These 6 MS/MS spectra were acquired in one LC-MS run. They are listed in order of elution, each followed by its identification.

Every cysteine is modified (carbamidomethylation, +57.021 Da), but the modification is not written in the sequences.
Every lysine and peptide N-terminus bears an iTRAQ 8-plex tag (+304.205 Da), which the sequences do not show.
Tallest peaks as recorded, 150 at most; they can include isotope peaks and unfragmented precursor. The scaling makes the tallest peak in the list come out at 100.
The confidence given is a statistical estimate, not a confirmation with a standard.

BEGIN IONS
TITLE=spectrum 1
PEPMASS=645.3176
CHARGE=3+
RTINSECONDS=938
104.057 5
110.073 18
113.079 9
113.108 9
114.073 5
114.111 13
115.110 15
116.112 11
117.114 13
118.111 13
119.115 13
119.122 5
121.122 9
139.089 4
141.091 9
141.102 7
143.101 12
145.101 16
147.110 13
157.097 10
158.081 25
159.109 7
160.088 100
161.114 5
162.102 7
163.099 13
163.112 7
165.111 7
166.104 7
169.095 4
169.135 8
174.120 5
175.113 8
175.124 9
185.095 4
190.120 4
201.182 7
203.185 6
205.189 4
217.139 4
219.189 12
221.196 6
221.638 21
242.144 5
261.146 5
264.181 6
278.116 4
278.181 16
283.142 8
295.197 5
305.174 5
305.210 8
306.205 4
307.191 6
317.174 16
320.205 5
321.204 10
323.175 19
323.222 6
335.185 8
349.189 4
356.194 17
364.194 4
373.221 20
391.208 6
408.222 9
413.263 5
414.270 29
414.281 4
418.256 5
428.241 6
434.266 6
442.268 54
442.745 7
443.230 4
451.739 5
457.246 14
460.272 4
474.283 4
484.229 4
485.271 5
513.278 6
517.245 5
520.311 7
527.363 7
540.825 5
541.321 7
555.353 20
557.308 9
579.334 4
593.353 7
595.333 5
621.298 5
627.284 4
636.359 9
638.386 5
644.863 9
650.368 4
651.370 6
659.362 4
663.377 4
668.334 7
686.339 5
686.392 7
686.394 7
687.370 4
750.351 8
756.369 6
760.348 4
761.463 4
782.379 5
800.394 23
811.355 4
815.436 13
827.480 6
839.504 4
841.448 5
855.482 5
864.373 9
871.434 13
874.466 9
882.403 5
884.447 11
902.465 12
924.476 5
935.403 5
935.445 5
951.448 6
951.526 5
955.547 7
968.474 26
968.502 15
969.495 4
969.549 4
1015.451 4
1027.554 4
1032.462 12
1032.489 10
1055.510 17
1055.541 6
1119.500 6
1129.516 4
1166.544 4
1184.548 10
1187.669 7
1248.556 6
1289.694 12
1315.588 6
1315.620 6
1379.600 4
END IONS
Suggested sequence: HLMESPANEM(ox)TPTR
Match probability: 99%
Species: Mus musculus
Measured neutral mass: 1932.931 Da
Residues the ladder does not order: P6-A7, M10-T11, P12-R14
Fragment annotation:
mz,ion
110.073,H immonium
113.108,reporter ion
114.111,reporter ion
115.110,reporter ion
116.112,reporter ion
117.114,reporter ion
118.111,reporter ion
119.115,reporter ion
119.122,reporter ion
121.122,reporter ion
221.638,b1^2
278.181,b2^2
305.210,cleaved tag
356.194,y3-NH3
373.221,y3
408.222,b4^2
414.270,a1
442.268,b1
451.739,b5^2
457.246,y4-NH3
527.363,a2
555.353,b2
621.298,y5
686.394,b3
750.351,y6
815.436,b4
864.373,y7
884.447,b5-H2O
902.465,b5
968.474,y9-CH4SO
1015.451,y9-NH3
1032.489,y9
1055.510,y10-CH4SO
1119.500,y10
1184.548,y11-CH4SO
1248.556,y11
1315.588,y12-CH4SO
1379.600,y12

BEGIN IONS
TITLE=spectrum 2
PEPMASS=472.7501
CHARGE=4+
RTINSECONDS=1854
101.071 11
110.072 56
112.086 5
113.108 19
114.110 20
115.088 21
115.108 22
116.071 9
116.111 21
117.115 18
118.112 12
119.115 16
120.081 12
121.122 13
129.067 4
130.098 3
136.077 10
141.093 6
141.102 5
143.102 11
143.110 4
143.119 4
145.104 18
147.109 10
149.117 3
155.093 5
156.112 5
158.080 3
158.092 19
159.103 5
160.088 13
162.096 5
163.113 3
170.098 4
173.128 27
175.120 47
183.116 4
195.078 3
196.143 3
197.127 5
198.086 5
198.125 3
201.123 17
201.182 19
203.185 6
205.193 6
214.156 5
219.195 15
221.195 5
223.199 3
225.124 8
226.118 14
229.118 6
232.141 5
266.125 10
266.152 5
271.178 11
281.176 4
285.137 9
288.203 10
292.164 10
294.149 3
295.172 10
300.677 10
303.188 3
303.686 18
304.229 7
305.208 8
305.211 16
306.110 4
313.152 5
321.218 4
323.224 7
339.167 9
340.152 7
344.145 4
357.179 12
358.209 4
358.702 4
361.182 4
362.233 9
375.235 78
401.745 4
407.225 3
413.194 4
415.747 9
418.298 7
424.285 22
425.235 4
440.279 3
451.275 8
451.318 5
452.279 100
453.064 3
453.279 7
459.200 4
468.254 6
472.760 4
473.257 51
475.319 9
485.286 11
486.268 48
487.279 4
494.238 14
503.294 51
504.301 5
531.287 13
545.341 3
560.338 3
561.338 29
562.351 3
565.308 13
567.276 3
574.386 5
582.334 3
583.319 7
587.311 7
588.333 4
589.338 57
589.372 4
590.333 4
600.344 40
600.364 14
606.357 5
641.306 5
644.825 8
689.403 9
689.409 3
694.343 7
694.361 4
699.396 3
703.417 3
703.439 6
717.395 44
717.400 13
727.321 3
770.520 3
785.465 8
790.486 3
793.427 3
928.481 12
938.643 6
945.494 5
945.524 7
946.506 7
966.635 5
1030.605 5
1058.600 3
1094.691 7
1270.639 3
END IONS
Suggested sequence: FHQLDIDDPQSIR
Match probability: 99%
Species: Mus musculus
Measured neutral mass: 1886.971 Da
Residues the ladder does not order: none
Fragment annotation:
mz,ion
101.071,Q immonium
110.072,H immonium
112.086,R-NH3 immonium
113.108,reporter ion
114.110,reporter ion
115.108,reporter ion
116.111,reporter ion
117.115,reporter ion
118.112,reporter ion
119.115,reporter ion
121.122,reporter ion
158.092,y1-NH3
173.128,int. SI-CO
175.120,y1
198.125,int. PQ-CO
201.123,int. SI
226.118,int. PQ
229.118,int. LD
266.125,int. HQ
271.178,y2-NH3
288.203,y2
292.164,y5-NH3^2
295.172,b2^2
300.677,y5^2
305.211,cleaved tag
313.152,int. PQS
344.145,int. DID
357.179,int. QLD
358.209,y3-NH3
375.235,y3
407.225,b4-NH3^2
415.747,b4^2
424.285,a1
452.279,b1
453.279,b1 M+1
468.254,precursor-H2O^4
485.286,y4-H2O
486.268,y4-NH3
494.238,int. HQLD
503.294,y4
504.301,y4 M+1
561.338,a2
582.334,y5-H2O
583.319,y5-NH3
587.311,b7^2
589.338,b2
600.344,y5
644.825,b8^2
689.403,a3
699.396,b3-H2O
717.400,b3
928.481,b5-NH3
945.524,b5
1030.605,a6
1058.600,b6
1270.639,b8-H2O

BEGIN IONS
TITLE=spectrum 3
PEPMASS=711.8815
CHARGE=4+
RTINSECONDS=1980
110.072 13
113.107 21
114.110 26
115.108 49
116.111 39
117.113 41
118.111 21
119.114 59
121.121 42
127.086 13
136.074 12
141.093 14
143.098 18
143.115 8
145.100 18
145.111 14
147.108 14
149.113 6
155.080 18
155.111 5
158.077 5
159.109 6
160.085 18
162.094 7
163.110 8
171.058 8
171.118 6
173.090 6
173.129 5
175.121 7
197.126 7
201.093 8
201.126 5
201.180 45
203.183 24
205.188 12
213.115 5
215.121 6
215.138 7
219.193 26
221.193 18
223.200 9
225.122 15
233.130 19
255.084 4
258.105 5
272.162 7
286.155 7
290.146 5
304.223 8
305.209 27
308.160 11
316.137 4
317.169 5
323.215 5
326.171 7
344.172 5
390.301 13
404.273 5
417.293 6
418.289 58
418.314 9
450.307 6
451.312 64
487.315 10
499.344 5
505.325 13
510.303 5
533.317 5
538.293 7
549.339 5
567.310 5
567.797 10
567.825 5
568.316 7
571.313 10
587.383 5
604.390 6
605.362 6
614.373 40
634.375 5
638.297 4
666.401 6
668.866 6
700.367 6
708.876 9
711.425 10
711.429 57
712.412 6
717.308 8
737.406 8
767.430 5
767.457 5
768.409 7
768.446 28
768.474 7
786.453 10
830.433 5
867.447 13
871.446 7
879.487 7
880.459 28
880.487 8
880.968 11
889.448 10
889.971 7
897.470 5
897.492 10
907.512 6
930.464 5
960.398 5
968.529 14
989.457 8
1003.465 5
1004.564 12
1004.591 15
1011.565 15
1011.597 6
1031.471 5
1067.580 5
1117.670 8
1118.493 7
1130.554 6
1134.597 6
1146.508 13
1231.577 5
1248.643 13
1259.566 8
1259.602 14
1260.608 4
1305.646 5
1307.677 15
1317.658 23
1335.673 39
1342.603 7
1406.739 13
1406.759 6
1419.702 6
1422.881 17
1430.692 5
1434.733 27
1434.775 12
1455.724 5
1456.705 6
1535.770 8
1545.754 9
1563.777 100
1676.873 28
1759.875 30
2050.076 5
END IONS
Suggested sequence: LSVSGRDDNSVELTVAEGPYK
Match probability: 99%
Species: Mus musculus
Measured neutral mass: 2843.497 Da
Residues the ladder does not order: S4-D8, G18-P19
Fragment annotation:
mz,ion
113.107,reporter ion
114.110,reporter ion
115.108,reporter ion
116.111,reporter ion
117.113,reporter ion
118.111,reporter ion
119.114,reporter ion
121.121,reporter ion
127.086,int. GP-CO
136.074,Y immonium
155.080,int. GP
197.126,int. LT-H2O
215.138,int. LT
258.105,int. AEG
305.209,cleaved tag
390.301,a1
418.289,b1
451.312,y1
487.315,b2-H2O
505.325,b2
567.797,b8^2
604.390,b3
614.373,y2
708.876,b11-H2O^2
768.446,y4
830.433,b13-NH3^2
879.487,y5-H2O
880.459,y5-NH3
889.448,b14^2
897.492,y5
930.464,b15-NH3^2
968.529,y6
1067.580,y7
1134.597,b8
1248.643,b9
1307.677,a10
1317.658,b10-H2O
1335.673,b10
1406.739,a11
1434.733,b11
1535.770,a12
1545.754,b12-H2O
1563.777,b12
1676.873,b13
1759.875,b14-H2O

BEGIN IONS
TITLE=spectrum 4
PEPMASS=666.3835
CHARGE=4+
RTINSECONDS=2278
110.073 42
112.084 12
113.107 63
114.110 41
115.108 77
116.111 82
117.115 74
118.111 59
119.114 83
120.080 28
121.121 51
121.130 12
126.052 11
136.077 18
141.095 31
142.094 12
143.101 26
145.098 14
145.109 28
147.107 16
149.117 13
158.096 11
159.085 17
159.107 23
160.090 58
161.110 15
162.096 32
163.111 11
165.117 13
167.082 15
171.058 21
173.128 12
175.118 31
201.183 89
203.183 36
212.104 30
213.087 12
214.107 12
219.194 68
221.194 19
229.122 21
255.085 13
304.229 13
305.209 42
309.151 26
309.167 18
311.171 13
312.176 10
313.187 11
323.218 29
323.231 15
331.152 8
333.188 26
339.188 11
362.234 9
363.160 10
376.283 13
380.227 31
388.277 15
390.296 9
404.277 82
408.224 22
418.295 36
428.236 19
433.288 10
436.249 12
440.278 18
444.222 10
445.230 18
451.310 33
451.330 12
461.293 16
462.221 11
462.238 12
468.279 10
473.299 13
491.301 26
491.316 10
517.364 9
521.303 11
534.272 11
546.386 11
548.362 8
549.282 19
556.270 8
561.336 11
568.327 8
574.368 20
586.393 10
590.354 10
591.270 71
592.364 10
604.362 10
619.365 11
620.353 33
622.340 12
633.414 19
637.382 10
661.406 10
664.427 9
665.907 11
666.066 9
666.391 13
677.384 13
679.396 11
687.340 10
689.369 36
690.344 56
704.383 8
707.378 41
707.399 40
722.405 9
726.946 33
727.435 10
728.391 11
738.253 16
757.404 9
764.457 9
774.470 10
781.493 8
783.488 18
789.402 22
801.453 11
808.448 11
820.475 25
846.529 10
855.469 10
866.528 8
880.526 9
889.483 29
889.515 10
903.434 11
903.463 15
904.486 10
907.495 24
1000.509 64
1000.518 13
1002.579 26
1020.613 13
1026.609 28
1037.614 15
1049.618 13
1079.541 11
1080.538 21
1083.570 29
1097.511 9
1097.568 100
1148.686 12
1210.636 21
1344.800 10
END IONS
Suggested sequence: VSESLSLKLPPNVVEESAR
Match probability: 99%
Species: Bos taurus
Measured neutral mass: 2661.505 Da
Residues the ladder does not order: L7-K8, S17-A18
Fragment annotation:
mz,ion
113.107,reporter ion
114.110,reporter ion
115.108,reporter ion
116.111,reporter ion
117.115,reporter ion
118.111,reporter ion
119.114,reporter ion
121.121,reporter ion
175.118,y1
311.171,int. PNV
313.187,int. NVV
333.188,y3
376.283,a1
404.277,b1
408.224,int. PPNV
444.222,y4-H2O
462.238,y4
473.299,b2-H2O
491.316,b2
549.282,y10^2
591.270,y5
592.364,a3
620.353,b3
689.369,b4-H2O
690.344,y6
707.378,b4
726.946,b8^2
774.470,b9-H2O^2
783.488,b9^2
789.402,y7
820.475,b5
880.526,b11^2
889.483,b6-H2O
903.463,y8
907.495,b6
1000.509,y9
1002.579,b7-H2O
1079.541,y10-H2O
1080.538,y10-NH3
1097.568,y10
1210.636,y11

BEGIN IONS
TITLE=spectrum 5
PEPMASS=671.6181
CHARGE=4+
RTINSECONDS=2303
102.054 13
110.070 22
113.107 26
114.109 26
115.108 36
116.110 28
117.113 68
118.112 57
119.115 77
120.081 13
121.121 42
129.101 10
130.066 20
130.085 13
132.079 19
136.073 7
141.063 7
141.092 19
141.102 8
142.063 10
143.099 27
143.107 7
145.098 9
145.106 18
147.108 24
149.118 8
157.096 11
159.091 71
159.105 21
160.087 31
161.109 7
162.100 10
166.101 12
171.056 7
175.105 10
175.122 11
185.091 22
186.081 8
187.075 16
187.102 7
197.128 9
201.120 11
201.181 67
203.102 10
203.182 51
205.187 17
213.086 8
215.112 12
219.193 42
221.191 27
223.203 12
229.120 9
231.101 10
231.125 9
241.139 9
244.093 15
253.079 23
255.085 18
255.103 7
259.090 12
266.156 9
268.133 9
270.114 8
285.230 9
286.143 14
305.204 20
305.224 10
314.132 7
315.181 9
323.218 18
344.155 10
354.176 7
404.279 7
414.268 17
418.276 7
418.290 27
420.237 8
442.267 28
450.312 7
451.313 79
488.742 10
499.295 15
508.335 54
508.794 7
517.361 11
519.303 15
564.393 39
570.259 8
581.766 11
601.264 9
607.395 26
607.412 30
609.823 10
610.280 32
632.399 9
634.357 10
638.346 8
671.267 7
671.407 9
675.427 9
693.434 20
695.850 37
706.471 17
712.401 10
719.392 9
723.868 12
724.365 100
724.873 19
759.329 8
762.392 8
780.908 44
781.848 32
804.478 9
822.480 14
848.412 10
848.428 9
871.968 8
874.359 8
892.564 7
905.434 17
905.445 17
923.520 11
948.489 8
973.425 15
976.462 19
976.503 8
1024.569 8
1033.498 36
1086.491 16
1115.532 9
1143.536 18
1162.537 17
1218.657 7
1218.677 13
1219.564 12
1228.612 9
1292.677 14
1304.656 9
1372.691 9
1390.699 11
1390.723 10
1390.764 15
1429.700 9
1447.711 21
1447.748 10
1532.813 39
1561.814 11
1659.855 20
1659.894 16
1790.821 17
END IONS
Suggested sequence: IVDRIDSDGDGLVTTEELK
Match probability: 99%
Species: Mus musculus
Measured neutral mass: 2682.443 Da
Residues the ladder does not order: I5-D6, S7-D8
Fragment annotation:
mz,ion
102.054,E immonium
113.107,reporter ion
114.109,reporter ion
115.108,reporter ion
116.110,reporter ion
117.113,reporter ion
118.112,reporter ion
119.115,reporter ion
121.121,reporter ion
418.290,b1
451.313,y1
508.794,b6^2
517.361,b2
564.393,y2
609.823,b8^2
632.399,b3
638.346,b9^2
675.427,y3-H2O
693.434,y3
695.850,b10^2
724.365,b11^2
780.908,b12^2
804.478,y4-H2O
822.480,y4
871.968,b14-H2O^2
923.520,y5
948.489,y15^2
1024.569,y6
1218.677,b8
1372.691,b10-H2O
1390.723,b10
1390.764,y10-H2O
1429.700,b11-H2O
1447.748,b11
1659.894,b13

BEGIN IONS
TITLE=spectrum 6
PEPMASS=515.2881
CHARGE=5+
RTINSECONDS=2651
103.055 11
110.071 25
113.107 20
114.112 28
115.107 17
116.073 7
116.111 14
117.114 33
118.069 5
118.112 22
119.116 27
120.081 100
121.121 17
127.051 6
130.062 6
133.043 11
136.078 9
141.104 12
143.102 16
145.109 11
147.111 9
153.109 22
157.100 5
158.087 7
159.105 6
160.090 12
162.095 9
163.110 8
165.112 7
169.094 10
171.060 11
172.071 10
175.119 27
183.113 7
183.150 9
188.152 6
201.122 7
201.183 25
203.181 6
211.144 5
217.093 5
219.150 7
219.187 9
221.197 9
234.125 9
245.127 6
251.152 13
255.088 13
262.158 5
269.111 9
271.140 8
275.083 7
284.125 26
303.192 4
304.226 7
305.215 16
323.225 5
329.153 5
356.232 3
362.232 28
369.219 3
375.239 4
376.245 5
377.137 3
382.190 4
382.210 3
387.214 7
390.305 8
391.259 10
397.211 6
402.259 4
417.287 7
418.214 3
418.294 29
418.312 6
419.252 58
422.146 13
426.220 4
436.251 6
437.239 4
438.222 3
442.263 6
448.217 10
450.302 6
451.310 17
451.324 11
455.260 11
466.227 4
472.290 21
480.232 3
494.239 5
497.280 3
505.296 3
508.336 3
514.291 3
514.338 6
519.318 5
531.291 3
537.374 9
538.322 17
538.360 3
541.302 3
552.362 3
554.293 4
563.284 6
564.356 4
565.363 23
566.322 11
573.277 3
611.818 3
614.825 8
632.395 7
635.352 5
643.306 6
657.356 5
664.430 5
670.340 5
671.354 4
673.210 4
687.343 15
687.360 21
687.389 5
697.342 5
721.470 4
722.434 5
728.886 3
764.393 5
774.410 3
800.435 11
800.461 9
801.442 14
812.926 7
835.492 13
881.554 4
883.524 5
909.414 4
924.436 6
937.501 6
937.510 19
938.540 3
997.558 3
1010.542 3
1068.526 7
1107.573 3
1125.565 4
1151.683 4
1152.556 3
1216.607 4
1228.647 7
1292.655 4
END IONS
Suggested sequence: LFVGNLPADITEDEFKR
Match probability: 90%
Species: Mus musculus
Measured neutral mass: 2571.404 Da
Residues the ladder does not order: G4-N5, D9-I10, T11-D13, E14-K16
Fragment annotation:
mz,ion
113.107,reporter ion
114.112,reporter ion
115.107,reporter ion
116.111,reporter ion
117.114,reporter ion
118.112,reporter ion
119.116,reporter ion
121.121,reporter ion
175.119,y1
390.305,a1
418.294,b1
442.263,y4^2
537.374,a2
565.363,b2
614.825,y7^2
664.430,b3
728.886,y9^2
764.393,y10^2
812.926,y11^2
835.492,b5
883.524,y4
1228.647,y7

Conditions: Sample from Mus musculus. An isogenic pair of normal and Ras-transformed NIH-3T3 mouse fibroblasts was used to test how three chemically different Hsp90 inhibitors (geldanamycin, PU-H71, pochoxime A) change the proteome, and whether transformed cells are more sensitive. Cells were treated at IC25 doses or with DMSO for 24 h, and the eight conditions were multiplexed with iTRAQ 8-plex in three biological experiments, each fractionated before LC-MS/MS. The sample: material: cultured fibroblast cells; time: 24 h treatment; medium: DMEM with 10% fetal bovine serum; mixed in run: normal NIH-3T3 and Ras-transformed NIH-3T3 cells treated with vehicle (DMSO), geldanamycin, PU-H71 or pochoxime A. The proteins had been digested by trypsin. Acquired on TripleTOF 5600.